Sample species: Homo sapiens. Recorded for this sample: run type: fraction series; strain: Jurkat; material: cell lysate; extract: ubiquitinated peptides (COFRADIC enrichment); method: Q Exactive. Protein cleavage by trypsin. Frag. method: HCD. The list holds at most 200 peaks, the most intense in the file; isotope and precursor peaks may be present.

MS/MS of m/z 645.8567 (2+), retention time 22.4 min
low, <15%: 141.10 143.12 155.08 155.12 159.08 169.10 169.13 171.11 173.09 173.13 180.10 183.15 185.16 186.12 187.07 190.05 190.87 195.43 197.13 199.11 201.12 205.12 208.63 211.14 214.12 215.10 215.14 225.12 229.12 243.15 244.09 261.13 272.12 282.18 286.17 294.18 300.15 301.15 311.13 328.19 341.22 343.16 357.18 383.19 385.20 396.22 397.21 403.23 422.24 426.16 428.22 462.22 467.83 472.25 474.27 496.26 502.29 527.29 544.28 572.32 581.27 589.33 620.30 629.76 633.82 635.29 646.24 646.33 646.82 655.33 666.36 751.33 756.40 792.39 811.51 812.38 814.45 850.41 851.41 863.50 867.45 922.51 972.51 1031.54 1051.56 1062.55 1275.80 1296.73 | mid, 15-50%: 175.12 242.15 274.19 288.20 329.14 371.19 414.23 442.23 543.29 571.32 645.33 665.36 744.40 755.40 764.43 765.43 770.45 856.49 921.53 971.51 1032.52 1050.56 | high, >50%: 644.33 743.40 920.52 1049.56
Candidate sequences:
- (+42.01)-AKEGVVYVEVR	near certain
Chemical formula: C58H95N15O18; Precursor mass error: +0.7 ppm; Intensity explained: 37%; Bond coverage: 10 of 10; Protein match: Adenosine deaminase (ADA, P00813); Position in protein: 91-101; Taxon: Homo sapiens; Precursor neutral mass: 1289.699 Da
Identified fragments: 1049.56 = y9, 920.52 = y8, 1050.56 = y9+i, 242.15 = b2, 764.43 = y6, 921.53 = y8+i, 175.12 = y1, 665.36 = y5, 765.43 = y6+i, 371.19 = b3, 1032.52 = y9-NH3, 414.23 = KEGV internal, 274.19 = y2, 1051.56 = y9+2i, 225.12 = b2-NH3, 666.36 = y5+i, 403.23 = y3, 863.50 = y7, 502.29 = y4, 589.33 = y10²⁺, 243.15 = b2+i, 328.19 = VEV internal, 385.20 = EGVV internal